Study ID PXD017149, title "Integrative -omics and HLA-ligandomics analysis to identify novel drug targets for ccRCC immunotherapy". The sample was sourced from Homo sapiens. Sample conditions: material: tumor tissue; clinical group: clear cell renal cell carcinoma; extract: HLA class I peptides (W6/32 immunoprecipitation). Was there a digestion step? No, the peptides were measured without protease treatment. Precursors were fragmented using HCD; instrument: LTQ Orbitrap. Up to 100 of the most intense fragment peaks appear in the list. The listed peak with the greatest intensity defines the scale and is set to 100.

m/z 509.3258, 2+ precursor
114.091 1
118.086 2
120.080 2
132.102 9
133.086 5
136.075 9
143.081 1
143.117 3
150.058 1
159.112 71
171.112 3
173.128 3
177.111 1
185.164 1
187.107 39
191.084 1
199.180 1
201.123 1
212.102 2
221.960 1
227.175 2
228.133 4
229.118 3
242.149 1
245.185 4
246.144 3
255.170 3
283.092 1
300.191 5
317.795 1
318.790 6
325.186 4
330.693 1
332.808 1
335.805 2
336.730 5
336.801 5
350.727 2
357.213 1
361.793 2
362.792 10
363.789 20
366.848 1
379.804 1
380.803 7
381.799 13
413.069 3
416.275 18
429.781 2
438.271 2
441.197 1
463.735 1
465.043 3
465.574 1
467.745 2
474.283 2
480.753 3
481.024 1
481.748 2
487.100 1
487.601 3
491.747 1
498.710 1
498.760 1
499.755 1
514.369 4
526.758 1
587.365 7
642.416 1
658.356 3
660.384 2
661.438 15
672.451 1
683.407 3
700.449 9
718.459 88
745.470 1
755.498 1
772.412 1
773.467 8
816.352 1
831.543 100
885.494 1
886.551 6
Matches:
#1 SVIGFRILL - very strong
Mods: none
Elemental formula: C49H84N12O11
Mass error: -1.2 ppm
Explained intensity: 67%
Order not fixed by the main ion series: S1-V2
Identified fragments: 132.102 = y1 +L, 245.185 = y2 +L, 514.369 = y4 +RI, 661.438 = y5 +F, 718.459 = y6 +G, 831.543 = y7 +I, 416.275 = y7(2+), 187.107 = b2 +SV, 300.191 = b3 +I, 357.213 = b4 +G, 660.384 = b6 +FR, 330.693 = b6(2+), 773.467 = b7 +I, 886.551 = b8 +L, 114.091 = y1-18, 227.175 = y2-18, 159.112 = a2, 745.470 = a7, 143.117 = internal IG-28, 171.112 = internal IG, 474.283 = internal IGFR, 120.080 = imm F